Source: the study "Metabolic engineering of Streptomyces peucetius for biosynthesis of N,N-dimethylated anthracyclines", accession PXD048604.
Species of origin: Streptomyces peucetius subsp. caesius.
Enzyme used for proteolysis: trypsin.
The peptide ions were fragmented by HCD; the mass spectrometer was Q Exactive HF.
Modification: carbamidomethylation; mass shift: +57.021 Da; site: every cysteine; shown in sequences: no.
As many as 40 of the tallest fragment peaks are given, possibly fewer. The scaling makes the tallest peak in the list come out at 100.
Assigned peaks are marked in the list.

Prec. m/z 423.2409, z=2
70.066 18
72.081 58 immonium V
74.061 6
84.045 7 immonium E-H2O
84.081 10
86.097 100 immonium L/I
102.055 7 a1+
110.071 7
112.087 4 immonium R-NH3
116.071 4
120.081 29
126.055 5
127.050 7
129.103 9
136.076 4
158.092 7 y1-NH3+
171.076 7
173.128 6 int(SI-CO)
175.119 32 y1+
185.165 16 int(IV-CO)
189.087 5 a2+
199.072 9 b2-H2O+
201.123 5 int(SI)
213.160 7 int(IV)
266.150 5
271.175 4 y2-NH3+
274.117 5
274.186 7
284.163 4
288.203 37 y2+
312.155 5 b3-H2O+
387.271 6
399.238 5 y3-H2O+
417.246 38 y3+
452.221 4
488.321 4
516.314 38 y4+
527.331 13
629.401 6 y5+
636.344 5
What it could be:
- ESIVELR - secure
Modified residues: none
Chemical formula: C36H64N10O13
Precursor error: +2.1 ppm
Bonds covered: 5 of 6
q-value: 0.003
Neutral mass: 844.467 Da